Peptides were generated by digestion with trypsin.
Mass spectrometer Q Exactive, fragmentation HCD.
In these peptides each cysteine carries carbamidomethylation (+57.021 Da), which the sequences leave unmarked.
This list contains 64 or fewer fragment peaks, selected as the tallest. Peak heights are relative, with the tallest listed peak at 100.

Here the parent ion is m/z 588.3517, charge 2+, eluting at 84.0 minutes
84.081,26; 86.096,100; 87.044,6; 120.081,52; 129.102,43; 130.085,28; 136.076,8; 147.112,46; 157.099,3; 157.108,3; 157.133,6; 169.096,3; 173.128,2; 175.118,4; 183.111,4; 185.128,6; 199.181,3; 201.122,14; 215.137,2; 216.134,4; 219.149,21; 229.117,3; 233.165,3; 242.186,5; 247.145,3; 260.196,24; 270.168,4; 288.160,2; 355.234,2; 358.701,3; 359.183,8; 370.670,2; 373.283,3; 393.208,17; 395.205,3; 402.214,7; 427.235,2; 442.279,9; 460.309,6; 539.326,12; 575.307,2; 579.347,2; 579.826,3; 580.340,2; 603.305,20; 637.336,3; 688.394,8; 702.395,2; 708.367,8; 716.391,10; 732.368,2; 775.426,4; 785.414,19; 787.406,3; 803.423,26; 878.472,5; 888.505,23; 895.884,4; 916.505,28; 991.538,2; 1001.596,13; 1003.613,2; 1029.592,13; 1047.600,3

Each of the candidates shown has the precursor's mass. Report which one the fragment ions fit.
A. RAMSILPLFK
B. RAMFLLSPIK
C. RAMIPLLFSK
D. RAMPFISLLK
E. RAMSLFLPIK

Answer: D

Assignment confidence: 99%
Fragment matches: imm K-NH3 (84.081), imm L/I (86.096), imm F (120.081), y1-H2O (129.102), y1-NH3 (130.085), y1 (147.112), internal IS-CO (173.128), internal IS-H2O (183.111), internal IS (201.122), y2-H2O (242.186), y2 (260.196), b6++ (358.701), b3 (359.183), y3 (373.283), b7-H2O++ (393.208), b7++ (402.214), y4 (460.309), a5 (575.307), precursor-H2O++ (579.347), b5 (603.305), a6 (688.394), b6 (716.391), a7 (775.426), b7-H2O (785.414), b7 (803.423), a8 (888.505), b8 (916.505), y9-H2O (1001.596), b9 (1029.592)